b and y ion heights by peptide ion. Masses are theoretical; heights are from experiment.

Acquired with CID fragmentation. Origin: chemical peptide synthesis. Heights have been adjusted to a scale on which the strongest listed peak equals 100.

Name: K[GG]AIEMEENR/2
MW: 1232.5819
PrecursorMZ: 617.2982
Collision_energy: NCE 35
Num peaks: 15
289.162 16 y2
314.182 30 b2
418.204 16 y3
427.266 67 b3
530.242 1 b8^2+
547.247 28 y4
556.309 22 b4
678.288 44 y5
687.349 15 b5
807.330 88 y6
816.392 12 b6
920.414 100 y7
945.435 13 b7
991.451 10 y8
1059.478 2 b8

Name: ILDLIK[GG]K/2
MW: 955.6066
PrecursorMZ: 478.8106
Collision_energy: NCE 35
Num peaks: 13
147.113 1 y1
227.175 24 b2
342.202 17 b3
365.727 1 y5^2+
389.251 15 y2
422.269 18 y6^2+
455.286 12 b4
502.335 21 y3
568.370 8 b5
615.419 16 y4
730.446 100 y5
810.508 5 b6
843.530 8 y6

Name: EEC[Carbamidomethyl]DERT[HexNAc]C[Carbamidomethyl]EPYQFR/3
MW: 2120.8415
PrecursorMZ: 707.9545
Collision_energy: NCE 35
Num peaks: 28
225.627 2 y3^2+
259.092 9 b2
322.187 15 y2
355.685 85 y5^2+
410.151 1 b6^2+
419.123 2 b3
420.206 11 y6^2+
450.246 13 y3
500.221 3 y7^2+
534.150 13 b4
562.214 14 b7^2+
613.309 21 y4
642.229 20 b8^2+
652.285 74 y8^2+
663.193 15 b5
730.335 12 y9^2+
794.857 26 y10^2+
819.294 10 b6
836.809 6 b11^2+
839.405 31 y6
852.370 24 y11^2+
932.385 100 y12^2+
974.372 1 b13^2+
996.907 3 y13^2+
999.435 12 y7
1123.421 4 b7
1303.562 2 y8
1412.494 2 b9

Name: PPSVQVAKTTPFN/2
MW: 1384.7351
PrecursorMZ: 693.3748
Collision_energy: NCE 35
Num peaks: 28
280.129 4 y2
282.145 3 b3
377.182 65 y3
381.213 16 b4
389.708 2 y7^2+
454.764 2 b9^2+
478.230 12 y4
503.272 3 y9^2+
505.287 3 b10^2+
509.272 23 b5
553.814 3 b11^2+
579.277 11 y5
596.322 29 y11^2+
608.340 31 b6
627.348 76 b12^2+
644.848 64 y12^2+
679.377 32 b7
707.372 13 y6
778.409 30 y7
807.472 51 b8
877.478 20 y8
908.520 11 b9
1005.536 13 y9
1009.568 100 b10
1104.605 5 y10
1106.620 2 b11
1191.637 5 y11
1288.690 3 y12

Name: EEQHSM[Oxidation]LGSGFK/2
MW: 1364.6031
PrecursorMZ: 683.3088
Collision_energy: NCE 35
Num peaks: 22
351.203 10 y3
387.151 5 b3
438.235 15 y4
490.237 40 y9^2+
495.256 45 y5
524.210 25 b4
536.722 20 b10^2+
554.266 45 y10^2+
608.340 40 y6
610.256 15 b11^2+
611.242 20 b5
618.788 25 y11^2+
755.376 25 y7
758.277 5 b6
842.408 100 y8
871.361 20 b7
928.383 5 b8
979.467 70 y9
1015.415 10 b9
1072.436 5 b10
1107.525 10 y10
1219.505 20 b11

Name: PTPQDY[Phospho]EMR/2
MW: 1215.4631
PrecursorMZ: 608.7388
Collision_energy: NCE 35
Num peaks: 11
199.108 1 b2
306.159 6 y2
435.202 1 y3
509.689 100 y7^2+
539.246 13 b5
560.212 11 y8^2+
678.232 20 y4
793.259 3 y5
911.318 3 b7
1018.370 15 y7
1042.359 2 b8

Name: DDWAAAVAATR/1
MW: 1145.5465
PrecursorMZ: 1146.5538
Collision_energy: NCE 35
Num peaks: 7
559.215 1 b5
630.252 3 b6
729.320 2 b7
730.421 2 y8
800.357 2 b8
916.500 100 y9
1031.527 37 y10

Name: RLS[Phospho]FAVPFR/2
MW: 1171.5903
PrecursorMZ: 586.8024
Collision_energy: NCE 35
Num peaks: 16
175.119 5 y1
270.192 15 b2
295.176 2 y5^2+
322.187 3 y2
419.240 100 y3
437.191 1 b3
452.210 7 y7^2+
499.747 1 b8^2+
508.752 2 y8^2+
518.309 23 y4
655.296 17 b5
736.414 41 y6
754.365 66 b6
903.412 10 y7
998.486 4 b8
1016.497 2 y8

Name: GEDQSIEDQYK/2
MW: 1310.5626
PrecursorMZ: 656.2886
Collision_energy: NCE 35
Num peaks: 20
302.098 9 b3
310.176 15 y2
430.157 15 b4
438.235 13 y3
441.714 1 y7^2+
505.743 6 y8^2+
517.189 15 b5
553.262 46 y4
563.257 19 y9^2+
627.778 2 y10^2+
630.273 33 b6
682.304 100 y5
759.316 14 b7
795.388 39 y6
874.342 10 b8
882.420 62 y7
1002.401 12 b9
1010.479 8 y8
1125.506 12 y9
1165.464 15 b10

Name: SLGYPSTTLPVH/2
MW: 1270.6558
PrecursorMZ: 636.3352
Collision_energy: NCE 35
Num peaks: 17
201.123 5 b2
258.145 11 b3
352.198 5 y3
421.208 23 b4
426.235 11 y8^2+
465.282 2 y4
507.766 4 y9^2+
518.261 2 b5
536.277 3 y10^2+
566.330 2 y5
605.293 3 b6
754.409 2 y7
851.462 100 y8
920.472 2 b9
1014.525 1 y9
1071.547 9 y10
1116.594 2 b11

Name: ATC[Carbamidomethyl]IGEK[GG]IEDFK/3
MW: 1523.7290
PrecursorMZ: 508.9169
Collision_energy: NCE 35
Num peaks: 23
173.092 9 b2
294.181 62 y2
326.171 3 y5^2+
333.123 8 b3
409.208 9 y3
437.708 8 b7^2+
446.207 10 b4
447.240 26 y6^2+
494.250 10 b8^2+
538.251 26 y4
540.272 33 y8^2+
558.771 3 b9^2+
596.814 23 y9^2+
616.285 37 b10^2+
632.271 12 b6
651.335 29 y5
676.829 100 y10^2+
689.819 3 b11^2+
727.353 20 y11^2+
874.409 3 b7
893.473 2 y6
987.493 2 b8
1079.537 2 y8